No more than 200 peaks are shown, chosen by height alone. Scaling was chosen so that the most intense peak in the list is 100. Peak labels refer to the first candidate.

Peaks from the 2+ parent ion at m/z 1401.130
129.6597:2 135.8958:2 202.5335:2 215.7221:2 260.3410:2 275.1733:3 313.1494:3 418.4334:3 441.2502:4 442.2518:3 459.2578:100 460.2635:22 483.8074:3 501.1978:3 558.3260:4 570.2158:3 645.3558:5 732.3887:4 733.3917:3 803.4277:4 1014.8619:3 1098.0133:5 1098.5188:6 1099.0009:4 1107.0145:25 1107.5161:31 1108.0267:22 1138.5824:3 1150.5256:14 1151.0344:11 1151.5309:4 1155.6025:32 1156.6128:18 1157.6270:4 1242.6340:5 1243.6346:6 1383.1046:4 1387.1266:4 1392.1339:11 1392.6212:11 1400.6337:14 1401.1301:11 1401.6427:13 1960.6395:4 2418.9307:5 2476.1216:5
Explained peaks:
275.1733  y3
313.1494  int. PSAG
441.2502  y5-H2O
459.2578  y5
460.2635  y5 isotope
558.3260  y6
645.3558  y7
732.3887  y8
733.3917  y8 isotope
803.4277  y9
1138.5824  y13-NH3
1155.6025  y13
1156.6128  y13 isotope
1242.6340  y14
1243.6346  y14 isotope
1392.1339  prec-H2O++
Top candidate: EGQASPC(+57.02)TPSTPSVC(+57.02)SPPSAASSVPSAGK
Reliability: 0.90
Elemental formula: C114H185N33O45S2
Calculated mass: 2800.2644 Da
Matched intensity: 51%
Measured neutral mass: 2800.245 Da

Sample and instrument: The sample under study is from Homo sapiens. Fragmentation was carried out by HCD.